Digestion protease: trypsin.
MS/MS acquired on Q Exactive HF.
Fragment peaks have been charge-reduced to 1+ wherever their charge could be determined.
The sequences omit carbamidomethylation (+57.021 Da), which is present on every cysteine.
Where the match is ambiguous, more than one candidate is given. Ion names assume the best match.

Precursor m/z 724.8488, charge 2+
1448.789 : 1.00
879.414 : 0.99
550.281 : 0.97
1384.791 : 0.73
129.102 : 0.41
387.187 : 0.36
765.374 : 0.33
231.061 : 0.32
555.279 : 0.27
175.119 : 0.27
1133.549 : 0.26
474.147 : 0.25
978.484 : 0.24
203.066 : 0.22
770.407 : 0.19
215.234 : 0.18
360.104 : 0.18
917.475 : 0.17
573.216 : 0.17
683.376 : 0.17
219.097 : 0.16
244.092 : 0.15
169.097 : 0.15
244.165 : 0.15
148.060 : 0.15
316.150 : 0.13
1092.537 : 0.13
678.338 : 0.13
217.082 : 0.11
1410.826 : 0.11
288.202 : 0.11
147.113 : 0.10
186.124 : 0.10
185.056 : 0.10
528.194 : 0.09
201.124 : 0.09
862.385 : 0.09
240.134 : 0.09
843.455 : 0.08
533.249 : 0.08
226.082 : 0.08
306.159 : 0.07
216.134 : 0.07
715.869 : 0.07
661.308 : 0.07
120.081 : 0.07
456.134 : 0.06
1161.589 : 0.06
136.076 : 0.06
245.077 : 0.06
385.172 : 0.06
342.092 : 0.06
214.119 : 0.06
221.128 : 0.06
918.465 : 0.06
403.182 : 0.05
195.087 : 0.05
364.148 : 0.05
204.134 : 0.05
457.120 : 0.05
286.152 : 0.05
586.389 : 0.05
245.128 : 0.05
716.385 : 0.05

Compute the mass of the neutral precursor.
1447.683 Da, i.e. (m/z − 1.00728) × 2.

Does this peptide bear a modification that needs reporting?
Nope.

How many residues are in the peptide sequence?
It has 14 residues.

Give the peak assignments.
{"y1 +E": 148.060, "y2 +A": 219.097, "y4 +PA": 387.187, "y6 +PA": 555.279, "y7 +K": 683.376, "y8 +S": 770.407, "y9 +F": 917.475, "y11 +SE": 1133.549, "b2 +SD": 203.066, "b3 +I": 316.150, "b4 +S": 403.182, "b2-H2O": 185.056, "b4-H2O": 385.172, "internal-APA": 240.134, "internal-SEF": 364.148, "imm. F": 120.081}

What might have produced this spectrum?
1. SDISEFSKPAPAAE, 99%

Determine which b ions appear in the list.
b2, b3 and b4.

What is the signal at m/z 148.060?
Ion y1 is the peak at m/z 148.060: the last residue (E), charge 1+.

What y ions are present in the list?
y1, y2, y4, y6, y7, y8, y9 and y11.

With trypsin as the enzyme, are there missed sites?
No site was missed.